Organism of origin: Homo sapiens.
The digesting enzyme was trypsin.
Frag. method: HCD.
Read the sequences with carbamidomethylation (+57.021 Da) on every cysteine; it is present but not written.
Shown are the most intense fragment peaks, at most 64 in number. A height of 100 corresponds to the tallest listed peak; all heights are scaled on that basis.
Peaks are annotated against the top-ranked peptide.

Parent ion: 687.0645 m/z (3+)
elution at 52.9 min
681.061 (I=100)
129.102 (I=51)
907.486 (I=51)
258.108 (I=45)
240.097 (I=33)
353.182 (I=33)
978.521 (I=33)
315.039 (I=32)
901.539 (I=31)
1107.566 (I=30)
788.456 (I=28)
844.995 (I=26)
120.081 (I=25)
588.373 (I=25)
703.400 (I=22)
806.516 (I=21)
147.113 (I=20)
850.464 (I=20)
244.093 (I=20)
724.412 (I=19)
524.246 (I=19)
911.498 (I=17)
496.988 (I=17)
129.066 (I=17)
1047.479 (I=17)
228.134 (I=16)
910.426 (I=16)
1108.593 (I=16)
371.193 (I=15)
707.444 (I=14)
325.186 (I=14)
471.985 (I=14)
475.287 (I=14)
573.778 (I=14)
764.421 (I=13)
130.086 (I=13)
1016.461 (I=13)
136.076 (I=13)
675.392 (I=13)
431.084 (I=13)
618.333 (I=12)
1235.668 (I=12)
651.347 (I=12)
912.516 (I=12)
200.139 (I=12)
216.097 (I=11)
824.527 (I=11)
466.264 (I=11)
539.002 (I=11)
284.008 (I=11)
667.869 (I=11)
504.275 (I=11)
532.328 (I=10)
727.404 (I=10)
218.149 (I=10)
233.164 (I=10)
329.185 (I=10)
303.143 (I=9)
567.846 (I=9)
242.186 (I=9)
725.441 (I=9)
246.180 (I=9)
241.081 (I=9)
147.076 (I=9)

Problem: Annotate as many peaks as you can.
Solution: y(1) +K 147.113; y(2) +V 246.180; y(4) +TQ 475.287; y(5) +L 588.373; y(6) +D 703.400; y(7) +F 850.464; y(8) +G 907.486; y(9) +A 978.521; y(10) +E 1107.566; y(11) +K 1235.668; y(11) 2+ 618.333; y(12) 2+ +V 667.869; y(13) 2+ +I 724.412; y(14) 2+ +K 788.456; y(15) 2+ +L 844.995; y(16) 2+ +I 901.539; b(2) +EQ 258.108; b(3) +I 371.193; b(7) 824.527; y(1)-H2O 129.102; y(1)-NH3 130.086; b(2)-H2O 240.097; b(2)-NH3 241.081; b(3)-H2O 353.182; b(4)-H2O 466.264; b(6)-H2O 707.444; b(7)-H2O 806.516; b(9)-H2O 2+ 532.328; b(10)-H2O 2+ 567.846; b(13)-H2O 2+ 727.404; precursor-H2O 3+ 681.061; AG internal 129.066; QV-CO internal 200.139; QV internal 228.134; LK internal 242.186; imm F 120.081

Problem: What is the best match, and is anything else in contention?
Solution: EQILKIVKEAGFDLTQVK
Confidence in the match: confident, 99%
Alternative assignments: n/a

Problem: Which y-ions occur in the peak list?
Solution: y1, y2, y4, y5, y6, y7, y8, y9, y10, y11, y12, y13, y14, y15 and y16.

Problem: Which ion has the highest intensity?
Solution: The peak at m/z 681.061 is precursor-H2O 3+: the whole peptide after loss of water.

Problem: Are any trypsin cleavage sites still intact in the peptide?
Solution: The sequence shows 2: after K5 and K8.